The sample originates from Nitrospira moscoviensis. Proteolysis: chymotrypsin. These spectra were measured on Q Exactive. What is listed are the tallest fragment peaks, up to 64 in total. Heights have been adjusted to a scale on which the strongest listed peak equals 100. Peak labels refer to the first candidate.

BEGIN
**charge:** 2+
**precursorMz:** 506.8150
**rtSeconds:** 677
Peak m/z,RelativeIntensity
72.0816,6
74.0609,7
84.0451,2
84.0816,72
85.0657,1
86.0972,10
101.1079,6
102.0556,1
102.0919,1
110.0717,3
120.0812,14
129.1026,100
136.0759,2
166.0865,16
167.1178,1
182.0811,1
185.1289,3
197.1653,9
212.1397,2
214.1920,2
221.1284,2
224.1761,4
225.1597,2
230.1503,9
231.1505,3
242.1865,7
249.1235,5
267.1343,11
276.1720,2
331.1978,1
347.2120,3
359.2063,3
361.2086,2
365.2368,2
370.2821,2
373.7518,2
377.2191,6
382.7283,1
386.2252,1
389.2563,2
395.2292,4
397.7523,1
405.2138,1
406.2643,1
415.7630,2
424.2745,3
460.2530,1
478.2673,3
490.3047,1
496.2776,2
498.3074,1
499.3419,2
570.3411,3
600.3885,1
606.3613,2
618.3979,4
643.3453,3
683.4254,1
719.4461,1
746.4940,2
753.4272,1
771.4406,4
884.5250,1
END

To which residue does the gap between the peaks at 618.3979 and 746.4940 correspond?
Observed 128.0961, residue mass 128.0950, matched to lysine (K).

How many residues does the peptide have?
8 residues long.

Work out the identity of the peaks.
166.0865 -> y1 | 267.1343 -> y2 | 395.2292 -> y3 | 496.2776 -> y4 | 643.3453 -> y5 | 771.4406 -> y6 | 386.2252 -> y6^2 | 884.5250 -> y7 | 242.1865 -> b2 | 370.2821 -> b3 | 618.3979 -> b5 | 746.4940 -> b6 | 373.7518 -> b6^2 | 424.2745 -> b7^2 | 249.1235 -> y2-18 | 377.2191 -> y3-18 | 478.2673 -> y4-18 | 753.4272 -> y6-18 | 224.1761 -> b2-18 | 225.1597 -> b2-17 | 499.3419 -> b4-18 | 600.3885 -> b5-18 | 365.2368 -> b6-17^2 | 415.7630 -> b7-17^2 | 101.1079 -> a1 | 214.1920 -> a2 | 331.1978 -> internal TKT | 389.2563 -> internal LKF | 490.3047 -> internal LKFT | 74.0609 -> immonium T | 84.0816 -> immonium K-17 | 86.0972 -> immonium L/I | 120.0812 -> immonium F

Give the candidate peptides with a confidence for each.
KLKFTKTF [high]

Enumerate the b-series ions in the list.
b2, b3, b5, b6 and b7.

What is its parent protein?
Uncharacterized protein (NITMOv2_1266, A0A0K2G9Z6), residues 315 to 322.

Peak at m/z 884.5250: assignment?
For m/z 884.5250, the assignment is y7: the last 7 residues (LKFTKTF), charge 1+.